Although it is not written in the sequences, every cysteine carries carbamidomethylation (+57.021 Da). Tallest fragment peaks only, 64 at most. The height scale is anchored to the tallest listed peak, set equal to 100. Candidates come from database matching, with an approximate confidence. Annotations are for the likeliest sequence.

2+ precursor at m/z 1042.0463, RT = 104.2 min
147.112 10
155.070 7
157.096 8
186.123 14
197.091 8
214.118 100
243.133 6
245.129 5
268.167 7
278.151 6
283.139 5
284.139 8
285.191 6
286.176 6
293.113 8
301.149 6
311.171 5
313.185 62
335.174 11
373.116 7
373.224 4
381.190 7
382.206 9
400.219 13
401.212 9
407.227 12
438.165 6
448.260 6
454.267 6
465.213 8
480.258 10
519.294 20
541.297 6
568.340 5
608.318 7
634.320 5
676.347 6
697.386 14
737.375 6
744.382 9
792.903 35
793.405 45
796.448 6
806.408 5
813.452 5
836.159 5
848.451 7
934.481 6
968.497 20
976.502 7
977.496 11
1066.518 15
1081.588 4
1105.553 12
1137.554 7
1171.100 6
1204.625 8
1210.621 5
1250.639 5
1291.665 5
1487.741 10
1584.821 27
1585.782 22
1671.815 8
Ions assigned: 147.11 [y1]; 186.12 [a2]; 197.09 [b2-NH3]; 214.12 [b2]; 268.17 [int VVS-H2O]; 278.15 [y2]; 284.14 [int PW]; 285.19 [a3]; 286.18 [int VVS]; 313.19 [b3]; 335.17 [y3]; 381.19 [int PPW]; 400.22 [int NVVS]; 448.26 [y4]; 480.26 [int PPWV]; 519.29 [y5]; 608.32 [int PPWVQ]; 634.32 [y6]; 744.38 [y13++]; 792.90 [y14++]; 793.41 [y14++ isotope]; 848.45 [y8]; 977.50 [y9]; 1105.55 [y10]; 1204.63 [y11]; 1487.74 [y13]; 1584.82 [y14]; 1671.82 [y15]
Call: VNVVSPPWVQETLDALGMK (0.99)
Elemental formula: C94H151N23O28S | Calculated mass: 2082.0820 Da | Error: -1.9 ppm | Backbone bonds with an ion: 15 of 18 | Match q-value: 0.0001 | Order not fixed by the main ion series: V1-N2, P7-W8, T12-L13

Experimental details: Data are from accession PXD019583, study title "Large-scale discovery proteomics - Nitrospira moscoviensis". The sample analysed here came from Nitrospira moscoviensis. Recorded for this sample: run type: fraction series; strain: M-1; genome: NZ_CP011801.1; material: cells; medium: NOB mineral salts medium with nitrite; setting: membrane bioreactor, steady state; extract: soluble protein fraction, high pH reversed-phase fractionated; fraction: high pH fraction 7. The enzyme used for digestion was trypsin. Data were collected on Q Exactive.